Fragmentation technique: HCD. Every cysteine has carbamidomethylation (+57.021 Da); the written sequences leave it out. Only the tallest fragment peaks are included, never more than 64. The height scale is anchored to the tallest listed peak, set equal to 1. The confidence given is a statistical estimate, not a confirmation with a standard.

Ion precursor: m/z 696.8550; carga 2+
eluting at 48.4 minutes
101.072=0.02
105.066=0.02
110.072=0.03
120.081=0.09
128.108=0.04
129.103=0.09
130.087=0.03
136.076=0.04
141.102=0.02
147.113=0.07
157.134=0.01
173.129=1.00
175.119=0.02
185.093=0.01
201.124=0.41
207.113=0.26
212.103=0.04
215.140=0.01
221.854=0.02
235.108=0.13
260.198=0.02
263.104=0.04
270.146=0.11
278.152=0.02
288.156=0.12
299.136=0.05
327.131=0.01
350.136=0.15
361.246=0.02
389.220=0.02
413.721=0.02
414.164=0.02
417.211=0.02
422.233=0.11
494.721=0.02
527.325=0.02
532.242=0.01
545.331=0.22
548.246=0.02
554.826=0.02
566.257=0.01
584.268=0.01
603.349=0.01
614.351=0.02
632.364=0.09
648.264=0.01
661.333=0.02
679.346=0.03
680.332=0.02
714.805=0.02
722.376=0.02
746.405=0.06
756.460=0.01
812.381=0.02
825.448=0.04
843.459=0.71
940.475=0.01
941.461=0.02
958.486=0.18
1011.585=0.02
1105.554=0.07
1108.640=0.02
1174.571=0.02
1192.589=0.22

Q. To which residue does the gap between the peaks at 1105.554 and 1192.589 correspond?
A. Between the peaks lies a gap of 87.035, matching serine (S), for which the residue mass is 87.032.

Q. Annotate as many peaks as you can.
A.
ion	m/z
y1 +K	147.113
y2 +L	260.198
y3 +T	361.246
y5 +PS	545.331
y6 +S	632.364
y7 +N	746.405
y8 +P	843.459
y8^2+	422.233
y9 +D	958.486
y10 +F	1105.554
y11 +S	1192.589
b2 +SI	201.124
b3 +S	288.156
y1-18	129.103
y1-17	130.087
y5-18	527.325
y6-18	614.351
y8-18	825.448
y8-17^2+	413.721
y9-18	940.475
y9-17	941.461
y11-18	1174.571
b3-18	270.146
b4-18	417.211
b5-18	532.242
a2	173.129
internal SP	185.093
internal SF-28	207.113
internal PN	212.103
internal TL	215.140
internal SF	235.108
internal FD	263.104
internal PNS	299.136
internal DPN	327.131
internal SFD	350.136
internal DPNS	414.164
internal PNSPST	584.268
immonium F	120.081

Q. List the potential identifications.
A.
#1 SISFDPNSPSTLK, high

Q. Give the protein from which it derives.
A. UDP-glucuronosyltransferase 2B4 (UGT2B4, P06133), residues 61 to 73.

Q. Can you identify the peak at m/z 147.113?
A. m/z: 147.113 | Ion: y1 | Description: the last residue (K), charge 1+

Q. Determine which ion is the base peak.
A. The peak at m/z 173.129 is a2: the first 2 residues (SI), charge 1+, minus CO.